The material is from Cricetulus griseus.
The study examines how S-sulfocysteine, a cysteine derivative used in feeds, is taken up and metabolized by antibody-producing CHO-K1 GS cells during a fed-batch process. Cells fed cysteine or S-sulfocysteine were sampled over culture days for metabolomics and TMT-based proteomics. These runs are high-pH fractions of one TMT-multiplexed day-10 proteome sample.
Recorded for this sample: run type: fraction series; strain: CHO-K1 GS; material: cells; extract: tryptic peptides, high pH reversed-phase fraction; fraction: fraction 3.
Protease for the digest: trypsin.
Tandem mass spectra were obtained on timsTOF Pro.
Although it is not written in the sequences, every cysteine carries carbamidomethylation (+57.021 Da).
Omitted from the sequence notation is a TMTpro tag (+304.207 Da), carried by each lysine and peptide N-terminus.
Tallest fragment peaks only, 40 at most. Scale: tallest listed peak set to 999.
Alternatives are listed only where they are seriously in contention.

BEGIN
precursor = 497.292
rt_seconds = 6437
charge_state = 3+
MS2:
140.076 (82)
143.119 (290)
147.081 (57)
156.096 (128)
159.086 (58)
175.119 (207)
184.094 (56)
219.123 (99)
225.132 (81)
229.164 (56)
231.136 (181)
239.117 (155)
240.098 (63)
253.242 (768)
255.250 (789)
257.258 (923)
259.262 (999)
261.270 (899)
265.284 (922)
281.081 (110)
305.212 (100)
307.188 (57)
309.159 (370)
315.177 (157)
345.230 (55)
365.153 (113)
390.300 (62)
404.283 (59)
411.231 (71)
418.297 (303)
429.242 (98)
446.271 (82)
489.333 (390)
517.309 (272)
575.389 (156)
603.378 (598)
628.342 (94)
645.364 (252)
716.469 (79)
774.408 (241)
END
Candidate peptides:
#1 LANIEQATGIR, probability 99%
Formula: C58[13C]7H113N17[15N]2O20; Explained intensity: 28%; Backbone bonds with an ion: 8 of 10; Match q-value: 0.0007; Measured neutral mass: 1488.854 Da; Order not fixed by the main ion series: T8-I10
Assigned peaks:
b3+: 603.38
b2+: 489.33
b1+: 418.30
y5+: 517.31
y6+: 645.36
y7+: 774.41
y1+: 175.12
a3+: 575.39
tag ion: 305.21
y4-NH3+: 429.24
y6-NH3+: 628.34
y4+: 446.27
b4+: 716.47
a1+: 390.30